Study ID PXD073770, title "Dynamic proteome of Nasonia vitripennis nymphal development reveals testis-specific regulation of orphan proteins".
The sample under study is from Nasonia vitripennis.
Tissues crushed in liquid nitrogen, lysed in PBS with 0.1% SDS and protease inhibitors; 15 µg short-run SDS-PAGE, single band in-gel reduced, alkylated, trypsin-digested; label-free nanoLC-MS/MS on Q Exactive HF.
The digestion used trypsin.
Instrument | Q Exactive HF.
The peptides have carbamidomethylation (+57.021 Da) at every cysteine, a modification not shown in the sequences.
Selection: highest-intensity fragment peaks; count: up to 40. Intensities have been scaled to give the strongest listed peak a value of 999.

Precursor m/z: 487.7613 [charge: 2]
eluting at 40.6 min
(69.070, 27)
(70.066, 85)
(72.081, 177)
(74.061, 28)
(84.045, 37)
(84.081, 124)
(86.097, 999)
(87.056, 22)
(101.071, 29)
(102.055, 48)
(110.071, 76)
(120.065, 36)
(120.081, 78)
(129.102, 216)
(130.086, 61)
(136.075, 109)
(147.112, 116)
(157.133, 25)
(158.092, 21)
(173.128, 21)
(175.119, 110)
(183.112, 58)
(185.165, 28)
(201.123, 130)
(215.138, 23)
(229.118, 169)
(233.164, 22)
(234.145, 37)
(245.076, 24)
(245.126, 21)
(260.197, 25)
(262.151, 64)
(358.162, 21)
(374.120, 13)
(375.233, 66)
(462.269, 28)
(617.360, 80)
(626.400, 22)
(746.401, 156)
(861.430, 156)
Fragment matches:
175.12  y1+
262.15  y2+
375.23  y3+
617.36  y5+
746.40  y6+
861.43  y7+
229.12  b2+
358.16  b3+
158.09  y1-NH3+
245.13  y2-NH3+
201.12  a2+
245.08  internal DE
374.12  internal DEE
84.05  immonium E-H2O
86.10  immonium L/I
102.06  immonium E
Sequence: IDEELISR, 0.99
Calculated monoisotopic mass: 973.5080 Da | Precursor error: +0.0 ppm | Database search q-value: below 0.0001 | Stretches of unproven order: E4-L5